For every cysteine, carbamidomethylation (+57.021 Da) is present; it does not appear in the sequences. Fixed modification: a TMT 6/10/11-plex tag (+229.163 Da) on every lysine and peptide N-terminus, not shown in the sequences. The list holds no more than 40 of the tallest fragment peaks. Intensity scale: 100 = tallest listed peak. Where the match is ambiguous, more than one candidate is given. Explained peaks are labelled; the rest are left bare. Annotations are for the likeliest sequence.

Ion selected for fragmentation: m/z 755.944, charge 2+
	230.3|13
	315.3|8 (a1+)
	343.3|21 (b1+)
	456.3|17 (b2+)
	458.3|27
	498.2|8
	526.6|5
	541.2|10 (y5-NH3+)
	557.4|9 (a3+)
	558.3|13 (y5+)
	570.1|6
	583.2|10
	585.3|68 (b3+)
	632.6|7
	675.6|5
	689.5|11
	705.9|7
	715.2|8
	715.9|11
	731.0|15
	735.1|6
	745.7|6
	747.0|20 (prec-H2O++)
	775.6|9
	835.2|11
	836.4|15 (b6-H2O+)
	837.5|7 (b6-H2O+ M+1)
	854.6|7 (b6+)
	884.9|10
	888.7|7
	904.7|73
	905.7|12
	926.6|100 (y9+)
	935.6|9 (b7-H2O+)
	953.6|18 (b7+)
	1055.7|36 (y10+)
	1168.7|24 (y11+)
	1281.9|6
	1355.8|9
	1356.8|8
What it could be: {"LLEPATVPASQR": 0.90}
Mods: only the fixed ones
Molecular formula: C64[13C]4H116N17[15N]O20
Monoisotopic mass: 1509.8718 Da
Matched intensity: 57%
Organism: Paratrimastix pyriformis
Precursor neutral mass: 1509.873 Da
Residues whose order the peaks leave open: P4-T6, P8-R12

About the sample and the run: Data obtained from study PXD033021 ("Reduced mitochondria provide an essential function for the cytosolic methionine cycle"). Sample species: Paratrimastix pyriformis. Proteins were subjected to digestion with trypsin. Which instrument and fragmentation? Orbitrap Fusion and CID. Fragment tolerance: 0.5 m/z.